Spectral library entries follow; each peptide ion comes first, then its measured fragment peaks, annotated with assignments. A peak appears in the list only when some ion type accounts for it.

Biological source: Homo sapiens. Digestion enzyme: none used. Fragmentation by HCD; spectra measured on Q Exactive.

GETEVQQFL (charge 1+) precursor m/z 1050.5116
86.097	75	imm. L/I
101.071	26	imm. Q
120.081	48	imm. F
132.102	29	y1
187.071	29	b2
279.170	50	y2
288.119	60	b3
330.167	37	int TEV
356.192	41	int VQQ
389.218	35	y3-H2O
399.151	79	b4-H2O
404.194	26	int QQF
407.229	20	y3
417.161	68	b4
458.227	23	int TEVQ
488.235	38	a5
498.220	58	b5-H2O
516.230	100	b5
518.263	39	y4-NH3
535.290	29	y4
626.278	39	b6-H2O
644.287	49	b6
754.337	30	b7-H2O
755.327	23	b7-NH3
772.344	59	b7
919.415	44	b8
Match confidence: firm, 99%

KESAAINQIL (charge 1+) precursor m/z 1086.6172
84.081	15	imm. K-NH3
86.097	9	imm. L/I
230.114	2	int SAA
243.110	9	int NQ
258.146	5	b2
343.199	6	int SAAI
356.192	12	int INQ
359.159	4	int ESAA
416.216	4	b4
427.231	6	int AINQ
459.258	4	a5
487.247	24	b5
572.340	17	a6
582.324	9	b6-H2O
600.335	83	b6
696.367	4	b7-H2O
697.348	13	b7-NH3
714.376	27	b7
824.427	8	b8-H2O
825.409	18	b8-NH3
829.479	4	y8
842.434	52	b8
927.530	18	a9
937.513	8	b9-H2O
938.496	20	b9-NH3
955.522	100	b9
1068.606	15	parent-H2O
1069.596	35	parent-NH3
Match confidence: firm, 99%

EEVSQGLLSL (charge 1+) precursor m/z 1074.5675
86.097	94	imm. L/I
259.092	35	b2
273.119	18	int SQG
299.172	26	int QGL
315.165	19	int VSQ
358.163	41	b3
386.204	37	int SQGL
555.242	23	b5-H2O
573.251	20	b5
612.262	100	b6-H2O
630.277	49	b6
630.386	22	y6
717.421	19	y7
725.347	55	b7-H2O
726.337	28	b7-NH3
743.357	83	b7
838.431	29	b8-H2O
839.422	18	b8-NH3
856.441	42	b8
943.477	19	b9
1056.561	24	parent-H2O
Match confidence: firm, 99%

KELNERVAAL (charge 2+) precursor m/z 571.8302
84.045	11	imm. E-H2O
84.081	100	imm. K-NH3
86.097	61	imm. L/I
101.108	12	a1
102.055	13	imm. E
132.102	26	y1
203.139	10	y2
240.134	35	b2-H2O
241.116	7	b2-NH3
258.145	11	b2
462.249	8	b8-NH3²⁺
470.768	27	b8²⁺
497.768	10	b9-NH3²⁺
506.285	35	b9²⁺
563.319	57	parent-NH3²⁺
640.375	7	y6-H2O
658.391	7	y6
772.430	27	y7
885.516	71	y8
1014.559	66	y9
Match confidence: firm, 99%